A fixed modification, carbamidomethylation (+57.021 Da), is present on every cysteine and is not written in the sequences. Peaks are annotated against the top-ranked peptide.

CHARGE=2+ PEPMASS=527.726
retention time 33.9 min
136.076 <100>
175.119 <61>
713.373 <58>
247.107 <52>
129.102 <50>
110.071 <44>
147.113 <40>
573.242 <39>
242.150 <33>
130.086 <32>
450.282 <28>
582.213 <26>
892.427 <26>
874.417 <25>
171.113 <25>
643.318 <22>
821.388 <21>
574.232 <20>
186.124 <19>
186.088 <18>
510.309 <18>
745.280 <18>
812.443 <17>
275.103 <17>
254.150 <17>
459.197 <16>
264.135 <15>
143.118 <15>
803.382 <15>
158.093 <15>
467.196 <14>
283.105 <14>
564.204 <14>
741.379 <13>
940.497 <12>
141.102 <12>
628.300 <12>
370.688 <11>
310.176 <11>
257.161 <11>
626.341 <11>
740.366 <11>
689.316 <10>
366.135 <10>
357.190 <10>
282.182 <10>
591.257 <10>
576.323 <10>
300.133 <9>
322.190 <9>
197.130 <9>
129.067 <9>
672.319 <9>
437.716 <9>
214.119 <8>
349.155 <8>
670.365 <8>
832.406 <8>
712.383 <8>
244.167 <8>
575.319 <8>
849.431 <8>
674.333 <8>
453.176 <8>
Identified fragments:
  147.113 y1 +K
  310.176 y2 +Y
  689.316 y5 +SEY
  366.135 b3 +[Acetyl]-ADH
  453.176 b4 +S
  582.213 b5 +E
  745.280 b6 +Y
  129.102 y1-18
  130.086 y1-17
  564.204 b5-18
  110.071 imm. H
  136.076 imm. Y
Peptide call: [Acetyl]-ADHSEYYK (98%)
Modifications: acetylation on the N-terminus | Chemical formula: C47H63N11O17 | Intensity explained: 29% | Backbone bonds with an ion: 5 of 7 | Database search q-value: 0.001 | Neutral mass: 1053.437 Da | Order not fixed by the main ion series: A1-H3

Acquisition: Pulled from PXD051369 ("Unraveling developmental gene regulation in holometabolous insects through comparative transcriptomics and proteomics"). The sample is from Bombyx mori. Recorded for this sample: material: whole animal; time: egg, freshly laid (white); stage: egg. Digest: trypsin. MS/MS on Orbitrap Exploris 480, fragmentation by HCD.